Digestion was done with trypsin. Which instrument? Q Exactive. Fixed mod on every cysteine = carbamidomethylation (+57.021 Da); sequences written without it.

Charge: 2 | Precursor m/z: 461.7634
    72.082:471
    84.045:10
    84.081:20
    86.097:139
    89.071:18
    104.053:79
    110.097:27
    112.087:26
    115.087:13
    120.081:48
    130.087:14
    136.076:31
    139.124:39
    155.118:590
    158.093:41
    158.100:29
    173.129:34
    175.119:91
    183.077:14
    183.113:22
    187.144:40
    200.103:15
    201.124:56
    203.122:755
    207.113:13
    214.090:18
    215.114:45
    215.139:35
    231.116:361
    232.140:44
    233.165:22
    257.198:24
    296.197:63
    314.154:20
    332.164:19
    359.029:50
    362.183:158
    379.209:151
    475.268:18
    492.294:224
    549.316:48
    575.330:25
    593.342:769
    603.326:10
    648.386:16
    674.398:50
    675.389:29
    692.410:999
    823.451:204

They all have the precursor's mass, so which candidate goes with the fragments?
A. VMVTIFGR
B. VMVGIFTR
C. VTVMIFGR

Choice A (VMVTIFGR).

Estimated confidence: firm
Explained peaks:
Imm-V: 72.082
Imm-L/I: 86.097
Imm-M: 104.053
Imm-R-NH3: 112.087
Imm-F: 120.081
y1-NH3: 158.093
int. VT-CO: 173.129
y1: 175.119
int. VT-H2O: 183.113
int. TI-CO: 187.144
int. VT: 201.124
a2: 203.122
y2-NH3: 215.114
int. TI: 215.139
b2: 231.116
y2: 232.140
int. MVT-H2O: 314.154
int. MVT: 332.164
y3-NH3: 362.183
y3: 379.209
y4-NH3: 475.268
y4: 492.294
y5-H2O: 575.330
y5: 593.342
y6-H2O: 674.398
y6-NH3: 675.389
y6: 692.410
y7: 823.451